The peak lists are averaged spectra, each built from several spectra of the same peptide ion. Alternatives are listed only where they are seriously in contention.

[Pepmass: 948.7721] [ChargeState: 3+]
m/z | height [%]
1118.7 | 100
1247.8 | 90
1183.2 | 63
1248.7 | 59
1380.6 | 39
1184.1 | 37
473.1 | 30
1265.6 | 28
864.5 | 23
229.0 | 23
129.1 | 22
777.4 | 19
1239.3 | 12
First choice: YSVEESQSSSDRPTSDQ[+0.9840]TGISENVLK
Assignment confidence: 30%
Other possibilities: YSVEESQ[+0.9840]SSSDRPTSDQTGISENVLK - 20%; YSVEESQSSSDRPTSDQTGISEN[+0.9840]VLK - 10%
Annotated peaks, taking the likeliest candidate: 129.1 = y1-H2O | 473.1 = y4 | 777.4 = b14 2+ | 1118.7 = y21 2+ | 1183.2 = y22 2+ | 1239.3 = y23-H2O 2+ | 1247.8 = y23 2+

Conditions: Species sampled: Zea mays. Tandem mass spectra were obtained by HCD. Fragment masses are of low resolution, good to about 0.5 m/z.